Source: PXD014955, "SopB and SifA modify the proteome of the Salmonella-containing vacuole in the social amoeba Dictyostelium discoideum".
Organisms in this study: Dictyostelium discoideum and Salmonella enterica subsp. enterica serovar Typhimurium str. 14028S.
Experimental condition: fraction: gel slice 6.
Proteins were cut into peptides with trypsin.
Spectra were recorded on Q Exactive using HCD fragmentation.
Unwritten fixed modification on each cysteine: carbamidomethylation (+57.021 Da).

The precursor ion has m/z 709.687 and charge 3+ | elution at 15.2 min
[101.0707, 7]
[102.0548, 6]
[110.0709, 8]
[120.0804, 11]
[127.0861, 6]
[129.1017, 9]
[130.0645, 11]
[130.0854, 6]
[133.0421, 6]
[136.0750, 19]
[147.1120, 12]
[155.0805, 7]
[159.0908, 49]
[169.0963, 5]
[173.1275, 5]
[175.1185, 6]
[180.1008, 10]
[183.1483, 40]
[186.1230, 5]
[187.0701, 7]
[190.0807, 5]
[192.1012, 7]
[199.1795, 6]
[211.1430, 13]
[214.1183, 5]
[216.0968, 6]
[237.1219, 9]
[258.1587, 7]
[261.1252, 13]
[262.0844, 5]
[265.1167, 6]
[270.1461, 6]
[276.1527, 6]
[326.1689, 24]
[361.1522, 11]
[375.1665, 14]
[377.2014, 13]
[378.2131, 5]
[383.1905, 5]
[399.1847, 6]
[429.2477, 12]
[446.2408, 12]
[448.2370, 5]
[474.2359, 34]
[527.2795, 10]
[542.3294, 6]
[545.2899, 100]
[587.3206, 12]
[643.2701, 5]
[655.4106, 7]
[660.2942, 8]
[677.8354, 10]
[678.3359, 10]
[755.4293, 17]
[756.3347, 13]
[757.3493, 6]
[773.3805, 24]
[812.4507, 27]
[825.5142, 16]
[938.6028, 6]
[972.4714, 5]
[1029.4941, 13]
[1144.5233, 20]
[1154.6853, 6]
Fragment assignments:
y1 +K	147.1120
y2 +E	276.1527
y3 +T	377.2014
y4 +A	448.2370
y5 +P	545.2899
y7 +PI	755.4293
y7^2	378.2131
y8 +G	812.4507
y9 +C	972.4714
y10 +G	1029.4941
y11 +D	1144.5233
y13^2 +PI	677.8354
b2 +IM[Oxidation]	261.1252
b3 +N	375.1665
b4 +V	474.2359
b5 +I	587.3206
b7 +GE	773.3805
y1-18	129.1017
y1-17	130.0854
y3-18^2	180.1008
y5-18	527.2795
a4	446.2408
internal GP-28	127.0861
internal GP	155.0805
internal PA	169.0963
internal PI-28	183.1483
internal NV-28	186.1230
internal GE	187.0701
internal PI	211.1430
internal NV	214.1183
internal M[Oxidation]N	262.0844
internal PID	326.1689
internal M[Oxidation]NV	361.1522
internal PIDG	383.1905
internal PATE	399.1847
E immonium	102.0548
C(cam) immonium	133.0421
y13^2+i	678.3359
ID: IM[Oxidation]NVIGEPIDGCGPIPATEK, probability 0.99
Mods: oxidation on M2
Intensity explained: 68%
Bonds covered: 15 of 19
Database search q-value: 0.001
Neutral mass: 2126.039 Da
Order taken from the database: I1-M2, G6-E7, P8-I9, P14-I15